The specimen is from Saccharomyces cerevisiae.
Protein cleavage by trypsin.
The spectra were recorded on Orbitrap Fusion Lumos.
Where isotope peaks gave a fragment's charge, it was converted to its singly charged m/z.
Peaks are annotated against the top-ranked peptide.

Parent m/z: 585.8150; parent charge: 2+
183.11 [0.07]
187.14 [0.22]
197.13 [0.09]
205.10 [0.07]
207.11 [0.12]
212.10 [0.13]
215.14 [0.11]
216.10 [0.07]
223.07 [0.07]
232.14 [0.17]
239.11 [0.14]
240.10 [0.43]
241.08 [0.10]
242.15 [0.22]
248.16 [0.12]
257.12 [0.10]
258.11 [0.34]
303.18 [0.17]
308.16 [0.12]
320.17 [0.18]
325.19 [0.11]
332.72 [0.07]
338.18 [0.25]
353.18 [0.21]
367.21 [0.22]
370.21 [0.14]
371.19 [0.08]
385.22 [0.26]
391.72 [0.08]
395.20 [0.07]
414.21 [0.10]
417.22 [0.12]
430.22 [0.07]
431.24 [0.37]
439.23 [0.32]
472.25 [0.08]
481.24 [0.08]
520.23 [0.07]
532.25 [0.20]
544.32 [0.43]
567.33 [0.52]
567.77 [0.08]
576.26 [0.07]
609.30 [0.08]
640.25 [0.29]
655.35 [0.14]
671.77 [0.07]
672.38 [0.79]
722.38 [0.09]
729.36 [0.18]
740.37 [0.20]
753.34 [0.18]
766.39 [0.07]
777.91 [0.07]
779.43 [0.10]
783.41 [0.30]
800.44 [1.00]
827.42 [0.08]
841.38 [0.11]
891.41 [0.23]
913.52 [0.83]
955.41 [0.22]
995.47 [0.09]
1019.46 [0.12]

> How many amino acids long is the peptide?
Number of residues: 9.

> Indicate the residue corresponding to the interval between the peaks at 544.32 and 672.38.
The peaks are 128.06 apart, matching glutamine (Q) with residue mass 128.06.

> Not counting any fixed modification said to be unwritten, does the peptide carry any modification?
None.

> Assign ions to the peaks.
240.10 -> b2-18, 241.08 -> b2-17, 242.15 -> int QI, 257.12 -> int QQ, 258.11 -> b2, 303.18 -> y2, 353.18 -> b3-18, 370.21 -> int QIQ, 371.19 -> b3, 414.21 -> y3-17, 431.24 -> y3, 481.24 -> b4-18, 544.32 -> y4, 609.30 -> b5-18, 655.35 -> y5-17, 672.38 -> y5, 722.38 -> b6-18, 783.41 -> y6-17, 800.44 -> y6, 913.52 -> y7

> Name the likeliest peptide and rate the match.
EQIQQLQQR
Match confidence: firm, 99%

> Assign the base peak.
The signal at m/z 800.44 is annotated y6: the last 6 residues (QQLQQR), charge 1+.

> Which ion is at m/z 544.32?
The annotation at m/z 544.32 is y4, which stands for the last 4 residues (LQQR), charge 1+.

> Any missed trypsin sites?
No.

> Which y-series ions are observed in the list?
y2, y3, y4, y5, y6 and y7.